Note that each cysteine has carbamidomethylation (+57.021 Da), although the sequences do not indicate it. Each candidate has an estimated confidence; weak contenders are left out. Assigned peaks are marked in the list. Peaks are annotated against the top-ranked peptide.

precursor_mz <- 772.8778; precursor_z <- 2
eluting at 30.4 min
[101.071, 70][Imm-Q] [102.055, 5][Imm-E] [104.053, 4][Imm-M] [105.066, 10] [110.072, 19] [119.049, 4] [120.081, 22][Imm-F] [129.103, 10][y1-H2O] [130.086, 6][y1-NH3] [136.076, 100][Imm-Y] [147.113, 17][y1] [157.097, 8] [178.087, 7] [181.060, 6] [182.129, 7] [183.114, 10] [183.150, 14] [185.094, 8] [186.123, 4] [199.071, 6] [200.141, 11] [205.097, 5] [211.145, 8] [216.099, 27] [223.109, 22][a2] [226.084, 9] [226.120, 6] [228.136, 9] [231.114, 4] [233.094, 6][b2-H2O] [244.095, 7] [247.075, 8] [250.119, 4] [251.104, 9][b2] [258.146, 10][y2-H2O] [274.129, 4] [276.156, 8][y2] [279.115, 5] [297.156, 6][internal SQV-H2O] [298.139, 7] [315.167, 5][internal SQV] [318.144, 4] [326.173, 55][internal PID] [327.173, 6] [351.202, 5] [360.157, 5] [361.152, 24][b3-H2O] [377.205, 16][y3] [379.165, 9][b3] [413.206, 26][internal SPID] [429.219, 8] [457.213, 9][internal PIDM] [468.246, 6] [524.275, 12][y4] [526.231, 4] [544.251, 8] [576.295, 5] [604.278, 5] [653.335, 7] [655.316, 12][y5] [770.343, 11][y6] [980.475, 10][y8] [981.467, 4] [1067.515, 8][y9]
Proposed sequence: YSQVSPIDMFTEK
Conf.: 99%
Not ruled out: none close
Calculated mass: 1543.7228 Da; Backbone bonds with an ion: 10 of 12; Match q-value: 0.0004

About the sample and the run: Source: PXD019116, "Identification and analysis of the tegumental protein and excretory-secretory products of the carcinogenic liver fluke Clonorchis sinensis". Organisms in this study: Rattus norvegicus and Clonorchis sinensis. Proteins in urea lysis buffer were acetone precipitated, reduced, alkylated and trypsin digested, then desalted on Strata X SPE. NanoLC (EASY-nLC 1000, C18) coupled to an LTQ Orbitrap Elite, data-dependent top-20 HCD. The sample: time: adult stage. enzyme=trypsin. Measured on LTQ Orbitrap Elite.